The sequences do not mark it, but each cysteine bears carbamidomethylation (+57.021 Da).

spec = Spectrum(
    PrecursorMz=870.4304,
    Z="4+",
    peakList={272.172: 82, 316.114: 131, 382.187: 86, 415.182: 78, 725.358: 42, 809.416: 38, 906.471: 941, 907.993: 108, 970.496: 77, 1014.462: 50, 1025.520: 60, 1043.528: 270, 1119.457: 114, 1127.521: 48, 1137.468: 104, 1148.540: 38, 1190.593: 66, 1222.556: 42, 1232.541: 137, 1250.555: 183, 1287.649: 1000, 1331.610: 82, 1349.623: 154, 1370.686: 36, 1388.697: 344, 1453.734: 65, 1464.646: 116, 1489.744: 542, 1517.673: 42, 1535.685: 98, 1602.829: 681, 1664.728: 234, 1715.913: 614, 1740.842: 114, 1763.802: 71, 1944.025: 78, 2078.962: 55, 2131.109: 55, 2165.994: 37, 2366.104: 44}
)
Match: EGENSTFDKELVDAEVIITTPFHPGYLTAER
Est. probability: 99%
Lower-ranked matches: none close
Theoretical neutral mass: 3477.6940 Da | Explained intensity: 90% | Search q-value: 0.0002 | Residues the ladder does not order: E1-E3, N4-E10, G25-R31
Ion assignments: 1287.65 = y11; 906.47 = y8; 1602.83 = y14; 1715.91 = y15; 1489.74 = y13; 1388.70 = y12; 1043.53 = y9; 1664.73 = b15; 1250.56 = b11; 1349.62 = b12; 1232.54 = b11-H2O; 316.11 = b3; 1464.65 = b13; 1119.46 = b10-H2O; 907.99 = y16++; 1137.47 = b10; 1535.69 = b14; 382.19 = int(PFH); 1331.61 = b12-H2O; 415.18 = int(VDAE); 1944.03 = y17; 1763.80 = b16; 1190.59 = y10; 1025.52 = y9-H2O; 1222.56 = a11; 1517.67 = b14-H2O; 809.42 = y7; 1370.69 = y12-H2O

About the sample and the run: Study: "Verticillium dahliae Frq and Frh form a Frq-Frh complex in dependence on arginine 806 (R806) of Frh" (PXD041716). Sample species: Verticillium dahliae JR2. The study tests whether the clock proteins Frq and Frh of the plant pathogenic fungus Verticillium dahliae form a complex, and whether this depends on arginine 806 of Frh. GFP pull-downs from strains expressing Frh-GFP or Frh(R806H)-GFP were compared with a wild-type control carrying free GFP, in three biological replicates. The sample: strain: JR2; material: mycelium; medium: simulated xylem medium; time: 2 days; extract: GFP pull-down eluate. The proteins underwent trypsin digestion. Measured on Q Exactive HF. Charge deconvolution was applied to those fragments whose charge was readable.